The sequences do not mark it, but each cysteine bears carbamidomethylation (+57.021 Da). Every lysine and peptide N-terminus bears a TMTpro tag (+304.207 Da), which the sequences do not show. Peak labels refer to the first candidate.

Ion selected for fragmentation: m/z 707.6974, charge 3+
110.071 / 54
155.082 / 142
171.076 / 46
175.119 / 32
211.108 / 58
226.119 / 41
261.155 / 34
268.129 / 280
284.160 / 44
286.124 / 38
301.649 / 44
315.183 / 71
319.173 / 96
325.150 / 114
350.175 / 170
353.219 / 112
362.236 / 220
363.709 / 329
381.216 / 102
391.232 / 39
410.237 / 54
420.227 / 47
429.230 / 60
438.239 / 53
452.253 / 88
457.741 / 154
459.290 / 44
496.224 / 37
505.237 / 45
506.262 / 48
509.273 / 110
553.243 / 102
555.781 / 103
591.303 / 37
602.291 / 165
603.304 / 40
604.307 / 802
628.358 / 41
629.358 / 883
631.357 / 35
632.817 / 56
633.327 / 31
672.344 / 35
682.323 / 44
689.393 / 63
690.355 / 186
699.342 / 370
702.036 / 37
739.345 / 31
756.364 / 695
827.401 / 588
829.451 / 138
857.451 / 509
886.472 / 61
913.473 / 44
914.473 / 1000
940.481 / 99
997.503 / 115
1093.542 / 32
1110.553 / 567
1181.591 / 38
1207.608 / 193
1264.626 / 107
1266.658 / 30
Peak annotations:
175.119: y1+
319.173: y3+
505.237: y5+
602.291: y6+
301.649: y6++
699.342: y7+
350.175: y7++
756.364: y8+
827.401: y9+
940.481: y10+
997.503: y11+
1110.553: y12+
555.781: y12++
1207.608: y13+
604.307: y13++
1264.626: y14+
632.817: y14++
362.236: b1+
459.290: b2+
629.358: b4+
857.451: b6+
914.473: b7+
1181.591: b10+
682.323: y7-NH3+
829.451: a6+
886.472: a7+
155.082: int. GP
171.076: int. P[Oxidation]G
211.108: int. PP[Oxidation]
226.119: int. AGP
268.129: int. PP[Oxidation]G
284.160: int. P[Oxidation]GL
286.124: int. GPM
325.150: int. GPP[Oxidation]G
381.216: int. PP[Oxidation]GL
452.253: int. PP[Oxidation]GLA
496.224: int. PP[Oxidation]GPM
509.273: int. PP[Oxidation]GLAG
553.243: int. PP[Oxidation]GPMG
603.304: y6+ isotope
633.327: y14++ isotope
Peptide candidates:
1) GPP[Oxidation]GPMGPP[Oxidation]GLAGPPGESGR (fair, 70%)

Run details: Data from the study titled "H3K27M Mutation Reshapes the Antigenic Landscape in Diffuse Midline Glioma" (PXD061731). The sample was prepared from Homo sapiens. Proteins were cut into peptides with trypsin. Fragmentation by HCD; spectra measured on Orbitrap Exploris 480.